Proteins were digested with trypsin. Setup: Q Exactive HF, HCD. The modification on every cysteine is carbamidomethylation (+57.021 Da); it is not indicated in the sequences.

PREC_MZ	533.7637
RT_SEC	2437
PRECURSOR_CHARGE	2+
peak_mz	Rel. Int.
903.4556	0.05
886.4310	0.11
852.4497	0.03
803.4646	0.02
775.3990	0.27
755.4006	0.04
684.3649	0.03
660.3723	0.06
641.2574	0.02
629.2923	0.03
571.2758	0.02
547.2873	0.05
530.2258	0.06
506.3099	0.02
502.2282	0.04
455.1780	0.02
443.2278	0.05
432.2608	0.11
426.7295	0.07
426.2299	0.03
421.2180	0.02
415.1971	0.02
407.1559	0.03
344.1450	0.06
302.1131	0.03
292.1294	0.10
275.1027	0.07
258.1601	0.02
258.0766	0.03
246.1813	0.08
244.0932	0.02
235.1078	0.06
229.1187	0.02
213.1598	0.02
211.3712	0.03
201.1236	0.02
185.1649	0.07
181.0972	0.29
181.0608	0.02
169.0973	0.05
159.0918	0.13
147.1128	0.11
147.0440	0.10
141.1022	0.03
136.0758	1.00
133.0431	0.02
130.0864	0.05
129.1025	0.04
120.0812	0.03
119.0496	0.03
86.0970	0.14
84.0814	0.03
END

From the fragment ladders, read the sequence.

The 2+ precursor ion, m/z 533.7637, has neutral mass 1065.513 Da.

y ladder as read from the C-terminus, with water plus a proton (19.018) as the base:
y1 147.1128: +128.0950 = K
y2 246.1813: +99.0685 = V
y3 432.2608: +186.0795 = W
y4 547.2873: +115.0265 = D
y5 660.3723: +113.0850 = L/I
y6 775.3990: +115.0267 = D
y7 903.4556: +128.0566 = Q
Gap from the last y ion to MH+: 163.06 = Y

b ions in order from the N-terminus, measured from a proton (1.007):
b2 292.1294: +291.1221 = a gap that fits Q + Y (order open)
b3 407.1559: +115.0265 = D

Peptide: YQDLDWVK | calculated mass: 1065.513 Da. Caveat: nothing in these steps tells L from I.

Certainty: 0.99
Peak identities: imm(K-NH3) (84.0814), imm(L/I) (86.0970), y1-H2O (129.1025), y1-NH3 (130.0864), imm(Y) (136.0758), y1 (147.1128), imm(W) (159.0918), int DL-CO (201.1236), int DL (229.1187), int QD (244.0932), y2 (246.1813), b2-NH3 (275.1027), b2 (292.1294), int DW (302.1131), int DLD (344.1450), b3 (407.1559), int LDW (415.1971), y3 (432.2608), y7-H2O(2+) (443.2278), b4-H2O (502.2282), int DLDW (530.2258), y4 (547.2873), y5 (660.3723), y6 (775.3990), y7-NH3 (886.4310), y7 (903.4556)